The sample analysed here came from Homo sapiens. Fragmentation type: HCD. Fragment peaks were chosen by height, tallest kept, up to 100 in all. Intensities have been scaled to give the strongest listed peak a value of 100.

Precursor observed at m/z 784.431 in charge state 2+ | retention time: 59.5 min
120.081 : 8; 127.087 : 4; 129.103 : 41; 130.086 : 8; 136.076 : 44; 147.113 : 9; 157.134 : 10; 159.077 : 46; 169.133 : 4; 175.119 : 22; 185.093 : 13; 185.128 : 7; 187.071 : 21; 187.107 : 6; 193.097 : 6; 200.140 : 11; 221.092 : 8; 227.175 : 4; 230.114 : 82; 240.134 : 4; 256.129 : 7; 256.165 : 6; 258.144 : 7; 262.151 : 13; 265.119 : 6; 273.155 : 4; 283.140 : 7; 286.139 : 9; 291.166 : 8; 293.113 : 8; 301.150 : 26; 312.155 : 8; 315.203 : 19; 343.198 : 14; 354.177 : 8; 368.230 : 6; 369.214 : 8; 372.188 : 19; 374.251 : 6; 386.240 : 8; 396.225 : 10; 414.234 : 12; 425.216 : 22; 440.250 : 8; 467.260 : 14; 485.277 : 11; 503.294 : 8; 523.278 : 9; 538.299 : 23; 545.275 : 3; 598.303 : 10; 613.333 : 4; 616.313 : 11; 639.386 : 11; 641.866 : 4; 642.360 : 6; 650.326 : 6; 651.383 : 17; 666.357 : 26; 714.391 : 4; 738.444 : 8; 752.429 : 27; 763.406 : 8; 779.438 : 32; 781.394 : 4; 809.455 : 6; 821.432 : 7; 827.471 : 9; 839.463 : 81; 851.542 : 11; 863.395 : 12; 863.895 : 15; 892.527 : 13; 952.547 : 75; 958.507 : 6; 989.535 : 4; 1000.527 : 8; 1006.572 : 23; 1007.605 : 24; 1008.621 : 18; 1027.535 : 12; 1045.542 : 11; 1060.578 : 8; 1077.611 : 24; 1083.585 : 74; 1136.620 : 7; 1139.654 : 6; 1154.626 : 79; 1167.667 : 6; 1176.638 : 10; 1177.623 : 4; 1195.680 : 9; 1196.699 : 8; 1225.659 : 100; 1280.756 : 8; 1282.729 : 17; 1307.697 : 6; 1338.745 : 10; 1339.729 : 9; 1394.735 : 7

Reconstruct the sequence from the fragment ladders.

The precursor ion (m/z 784.431, charge 2+) has a neutral mass of 1566.847 Da.

y ladder as read from the C-terminus, with water plus a proton (19.018) as the base:
y1 175.119: +156.101 = R
y2 262.151: +87.032 = S
y3 425.216: +163.065 = Y
y4 538.299: +113.083 = L/I
y5 651.383: +113.084 = L/I
y6 752.429: +101.046 = T
y7 839.463: +87.034 = S
y8 952.547: +113.084 = L/I
y9 1083.585: +131.038 = M
y10 1154.626: +71.041 = A
y11 1225.659: +71.033 = A
y12 1338.745: +113.086 = L/I
Last y ion to MH+: 229.11 = tentatively Q + T, order unknown

b series | from N-terminus | start H+ (1.007):
b2 159.077: +158.070 = tentatively A + S, or G + T, order unknown
b3 230.114: +71.037 = A
b4 343.198: +113.084 = L/I
b5 414.234: +71.036 = A
b6 485.277: +71.043 = A
b7 616.313: +131.036 = M

Putting the steps together: <158.070>ALAAMLSTLLYSR. This is not a full sequence. Read L as L or I.

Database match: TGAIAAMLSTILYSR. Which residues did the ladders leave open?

TG weighs 158.069, for the gap of 158.070.
The peptide's calculated mass is 1566.844 Da.

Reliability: 0.99
Ions assigned: 136.076 is imm(Y); 157.134 is int(AI-CO); 159.077 is b2; 175.119 is y1; 185.128 is int(AI); 227.175 is int(IL); 230.114 is b3; 256.165 is int(AIA); 262.151 is y2; 315.203 is a4; 343.198 is b4; 386.240 is a5; 396.225 is b5-H2O; 414.234 is b5; 425.216 is y3; 467.260 is b6-H2O; 485.277 is b6; 538.299 is y4; 598.303 is b7-H2O; 613.333 is y11(2+); 616.313 is b7; 651.383 is y5; 752.429 is y6; 839.463 is y7; 952.547 is y8; 1083.585 is y9; 1136.620 is y10-H2O; 1154.626 is y10; 1225.659 is y11; 1338.745 is y12